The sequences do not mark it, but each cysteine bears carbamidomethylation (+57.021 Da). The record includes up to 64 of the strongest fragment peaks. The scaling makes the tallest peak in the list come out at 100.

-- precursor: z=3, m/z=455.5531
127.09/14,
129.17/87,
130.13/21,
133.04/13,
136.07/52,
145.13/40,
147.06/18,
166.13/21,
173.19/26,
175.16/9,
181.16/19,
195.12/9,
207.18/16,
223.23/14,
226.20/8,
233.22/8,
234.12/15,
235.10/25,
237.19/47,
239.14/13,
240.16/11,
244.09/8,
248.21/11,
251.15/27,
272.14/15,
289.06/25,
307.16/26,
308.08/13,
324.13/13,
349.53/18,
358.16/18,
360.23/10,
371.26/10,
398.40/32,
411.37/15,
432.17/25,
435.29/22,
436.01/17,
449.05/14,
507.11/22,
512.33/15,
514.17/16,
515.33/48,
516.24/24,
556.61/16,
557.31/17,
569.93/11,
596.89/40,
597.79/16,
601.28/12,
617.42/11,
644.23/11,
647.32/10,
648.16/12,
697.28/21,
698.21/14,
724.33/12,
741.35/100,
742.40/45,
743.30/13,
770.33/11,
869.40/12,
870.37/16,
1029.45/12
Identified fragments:
- 147.06: y1 +K
- 248.21: y2 +T
- 507.11: y4 +MQ
- 644.23: y5 +H
- 741.35: y6 +P
- 371.26: y6^2
- 869.40: y7 +K
- 435.29: y7^2
- 1029.45: y8 +C
- 515.33: y8^2
- 596.89: y9^2 +Y
- 398.40: y9^3
- 647.32: y10^2 +T
- 173.19: b2 +AT
- 129.17: y1-H2O
- 358.16: y3-H2O
- 145.13: a2
- 136.07: immonium Y
- 742.40: y6 iso1
ID: ATYCKPHMQTK
How sure: 99%
Other contenders: none
Modified residues: only the fixed ones
Precursor error: -0.2 ppm
Intensity explained: 46%
Backbone bonds with an ion: 9 of 10
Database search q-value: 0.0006
Stretches of unproven order: M8-Q9

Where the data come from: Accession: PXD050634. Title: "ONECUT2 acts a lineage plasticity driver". In terms of species, the sample is from Homo sapiens. Conditions of this sample: treatment: Myc-Trap pull-down (bait ONECUT2-myc); extract: Myc-Trap immunoprecipitate, in-gel tryptic digest. Enzyme used for proteolysis: trypsin. The experiment used Orbitrap Fusion Lumos as its mass spectrometer. Fragment masses are of low resolution, good to about 0.5 m/z.